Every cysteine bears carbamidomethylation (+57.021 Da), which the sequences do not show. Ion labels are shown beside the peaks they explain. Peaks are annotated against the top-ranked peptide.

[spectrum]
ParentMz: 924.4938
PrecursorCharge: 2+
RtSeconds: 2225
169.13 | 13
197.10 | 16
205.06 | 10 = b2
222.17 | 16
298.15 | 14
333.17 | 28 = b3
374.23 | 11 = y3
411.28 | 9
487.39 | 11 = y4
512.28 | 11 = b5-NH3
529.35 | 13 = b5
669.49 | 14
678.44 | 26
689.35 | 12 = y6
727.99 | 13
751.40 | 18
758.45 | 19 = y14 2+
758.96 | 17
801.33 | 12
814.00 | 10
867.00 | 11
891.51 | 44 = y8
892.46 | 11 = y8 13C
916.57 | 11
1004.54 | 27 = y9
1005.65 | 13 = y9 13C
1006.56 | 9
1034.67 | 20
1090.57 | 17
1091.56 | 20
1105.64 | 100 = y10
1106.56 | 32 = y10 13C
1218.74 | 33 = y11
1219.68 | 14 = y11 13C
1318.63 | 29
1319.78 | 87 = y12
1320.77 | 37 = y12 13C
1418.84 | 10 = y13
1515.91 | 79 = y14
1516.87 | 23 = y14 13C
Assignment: FGQPVTITLSDSDLNLK, 0.99
Formula: C82H134N20O28; Error: +2.9 ppm; Intensity explained: 68%

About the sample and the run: Material from Nitrosopumilus maritimus SCM1 was analysed. The sample: strain: SCM1; material: whole cells; medium: trace metal clean medium with 1 mM ammonia. Proteins were cut into peptides with trypsin. MS used: Orbitrap Fusion. Fragment tolerance: 0.5 m/z.